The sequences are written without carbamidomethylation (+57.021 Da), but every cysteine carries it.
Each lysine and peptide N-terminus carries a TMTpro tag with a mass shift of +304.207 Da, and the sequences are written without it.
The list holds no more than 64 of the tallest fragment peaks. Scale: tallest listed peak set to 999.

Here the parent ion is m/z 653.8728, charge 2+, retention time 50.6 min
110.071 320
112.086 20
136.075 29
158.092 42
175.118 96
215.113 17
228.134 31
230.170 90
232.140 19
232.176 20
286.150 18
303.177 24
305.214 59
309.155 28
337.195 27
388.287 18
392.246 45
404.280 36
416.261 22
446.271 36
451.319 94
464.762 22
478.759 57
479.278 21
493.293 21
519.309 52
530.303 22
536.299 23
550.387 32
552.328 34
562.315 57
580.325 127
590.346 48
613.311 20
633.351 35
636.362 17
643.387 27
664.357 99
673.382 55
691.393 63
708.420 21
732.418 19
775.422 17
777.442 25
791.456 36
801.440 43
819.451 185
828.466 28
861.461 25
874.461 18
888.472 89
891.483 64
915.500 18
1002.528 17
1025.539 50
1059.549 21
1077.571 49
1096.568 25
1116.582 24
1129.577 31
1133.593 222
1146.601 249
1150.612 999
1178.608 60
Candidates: {"SSGQLNLAGR": 0.90}
Mods: only the fixed ones
Chemical formula: C48[13C]7H96N16[15N]2O18
Cleavages seen: 9 of 9
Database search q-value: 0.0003
Protein match: Leucine-rich repeat-containing protein 40 (Lrrc40, Q9CRC8)
Organism: Mus musculus
Measured neutral mass: 1305.731 Da
Residues whose order the peaks leave open: none
Fragment matches:
664.357: b(4)
175.118: y(1)
891.483: b(6)
305.214: tag ion
392.246: b(1)
158.092: y(1)-NH3
828.466: y(8)
643.387: y(6)
777.442: b(5)
303.177: y(3)
536.299: b(3)
416.261: y(4)
530.303: y(5)
479.278: b(2)
112.086: imm R-NH3
232.140: y(2)
915.500: y(9)
286.150: y(3)-NH3
874.461: b(6)-NH3
636.362: a(4)
215.113: y(2)-NH3

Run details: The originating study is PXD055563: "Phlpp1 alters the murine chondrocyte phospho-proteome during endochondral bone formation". Sample: Mus musculus. The sample: material: chondrocytes; extract: total protein (unenriched); fraction: 02. Protease for the digest: trypsin. Note that the instrument was Orbitrap Fusion Lumos.